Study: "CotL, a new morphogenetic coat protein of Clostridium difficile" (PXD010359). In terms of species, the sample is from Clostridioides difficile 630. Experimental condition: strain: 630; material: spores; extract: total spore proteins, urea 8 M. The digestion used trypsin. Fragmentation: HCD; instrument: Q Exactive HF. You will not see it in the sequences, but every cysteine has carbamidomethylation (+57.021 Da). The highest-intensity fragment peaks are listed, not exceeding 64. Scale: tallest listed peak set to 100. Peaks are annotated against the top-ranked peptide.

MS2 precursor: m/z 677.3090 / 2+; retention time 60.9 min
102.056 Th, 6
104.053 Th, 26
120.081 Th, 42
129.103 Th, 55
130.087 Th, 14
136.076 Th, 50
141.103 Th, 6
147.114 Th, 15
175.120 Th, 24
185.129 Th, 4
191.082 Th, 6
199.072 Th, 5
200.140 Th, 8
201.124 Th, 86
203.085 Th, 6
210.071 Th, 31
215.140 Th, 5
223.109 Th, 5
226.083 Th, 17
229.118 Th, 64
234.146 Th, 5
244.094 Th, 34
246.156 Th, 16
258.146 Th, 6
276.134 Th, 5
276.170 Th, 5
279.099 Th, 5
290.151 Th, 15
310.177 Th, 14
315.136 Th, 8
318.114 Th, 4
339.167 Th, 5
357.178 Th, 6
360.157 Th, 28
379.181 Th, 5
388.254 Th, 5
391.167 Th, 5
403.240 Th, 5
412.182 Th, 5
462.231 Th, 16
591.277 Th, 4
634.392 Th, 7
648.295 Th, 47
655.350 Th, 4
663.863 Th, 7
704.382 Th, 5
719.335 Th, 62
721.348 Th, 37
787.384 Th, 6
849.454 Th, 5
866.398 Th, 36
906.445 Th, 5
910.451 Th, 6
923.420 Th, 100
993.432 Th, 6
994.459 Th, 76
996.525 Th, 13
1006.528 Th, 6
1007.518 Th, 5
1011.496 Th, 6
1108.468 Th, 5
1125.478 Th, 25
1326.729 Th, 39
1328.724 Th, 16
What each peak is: 175.120 y1 +R, 246.156 y2 +A, 462.231 y4 +SE, 591.277 y5 +E, 648.295 y6 +G, 719.335 y7 +A, 866.398 y8 +F, 923.420 y9 +G, 994.459 y10 +A, 1125.478 y11 +M, 229.118 b2 +N[Deamidated]L, 360.157 b3 +M, 1108.468 b11, 201.124 a2, 203.085 int MA, 276.134 int AGF, 102.056 immonium E, 104.053 immonium M, 120.081 immonium F
Possible peptides:
- N[Deamidated]LMAGFAGESEAR	secure, 98%
Elemental formula: C56H88N16O21S; Calculated monoisotopic mass: 1352.6031 Da; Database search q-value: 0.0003; Protein: Rubrerythrin (rbr, Q18A24); Observed mass: 1352.603 Da